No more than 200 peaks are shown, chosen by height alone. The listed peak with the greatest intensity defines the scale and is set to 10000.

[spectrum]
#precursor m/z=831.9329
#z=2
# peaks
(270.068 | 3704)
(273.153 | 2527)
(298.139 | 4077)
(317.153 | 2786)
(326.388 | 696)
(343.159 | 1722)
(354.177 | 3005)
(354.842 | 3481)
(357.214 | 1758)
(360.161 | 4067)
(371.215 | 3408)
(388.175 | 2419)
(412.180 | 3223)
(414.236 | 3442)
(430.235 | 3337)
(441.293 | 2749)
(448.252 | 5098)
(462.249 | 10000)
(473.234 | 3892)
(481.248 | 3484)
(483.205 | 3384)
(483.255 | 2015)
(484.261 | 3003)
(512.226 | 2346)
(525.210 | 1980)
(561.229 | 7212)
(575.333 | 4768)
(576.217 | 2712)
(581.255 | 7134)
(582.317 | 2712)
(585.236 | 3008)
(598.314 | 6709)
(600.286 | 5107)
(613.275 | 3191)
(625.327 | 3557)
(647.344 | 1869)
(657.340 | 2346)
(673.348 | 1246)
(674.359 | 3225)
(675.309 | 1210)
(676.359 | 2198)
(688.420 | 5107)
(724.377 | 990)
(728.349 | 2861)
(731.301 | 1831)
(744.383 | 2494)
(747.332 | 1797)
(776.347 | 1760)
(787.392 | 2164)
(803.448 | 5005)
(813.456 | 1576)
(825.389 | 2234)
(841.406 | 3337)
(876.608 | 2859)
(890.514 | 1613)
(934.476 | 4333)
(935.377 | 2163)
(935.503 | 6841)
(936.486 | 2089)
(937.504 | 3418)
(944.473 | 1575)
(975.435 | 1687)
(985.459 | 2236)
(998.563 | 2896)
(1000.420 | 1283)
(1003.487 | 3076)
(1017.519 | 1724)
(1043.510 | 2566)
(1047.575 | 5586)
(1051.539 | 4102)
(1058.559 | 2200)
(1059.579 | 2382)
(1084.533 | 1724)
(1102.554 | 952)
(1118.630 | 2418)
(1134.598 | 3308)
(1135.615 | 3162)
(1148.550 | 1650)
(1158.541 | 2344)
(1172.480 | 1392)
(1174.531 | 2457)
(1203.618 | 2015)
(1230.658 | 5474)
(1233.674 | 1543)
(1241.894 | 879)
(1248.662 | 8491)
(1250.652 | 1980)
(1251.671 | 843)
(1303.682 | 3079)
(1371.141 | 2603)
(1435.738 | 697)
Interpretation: DLSVNSLMDILSEVK (firm, 99%)
Modifications: none
Elemental formula: C71H123N17O26S
Precursor error: -2.0 ppm
Explained intensity: 24%
Bond coverage: 9 of 14
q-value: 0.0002
Precursor neutral mass: 1661.851 Da
Residues whose order the peaks leave open: D1-S3, S12-K15
Peaks accounted for:
m/z 462.25: y4
m/z 575.33: y5
m/z 688.42: y6
m/z 803.45: y7
m/z 934.48: y8
m/z 1047.58: y9
m/z 1134.60: y10
m/z 1248.66: y11
m/z 674.36: y12++
m/z 975.44: b9
m/z 357.21: y3-H2O
m/z 1230.66: y11-H2O
m/z 298.14: b3-H2O
m/z 512.23: b5-NH3

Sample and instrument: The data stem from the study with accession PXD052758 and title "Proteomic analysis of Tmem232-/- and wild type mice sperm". Sample species: Mus musculus. The sample: material: sperm from caudal epididymis; time: 8 weeks old; multiplexed genotypes: Tmem232 knockout and wild type. Cleavage enzyme: trypsin. Measured on timsTOF Pro. Charge deconvolution was applied to those fragments whose charge was readable.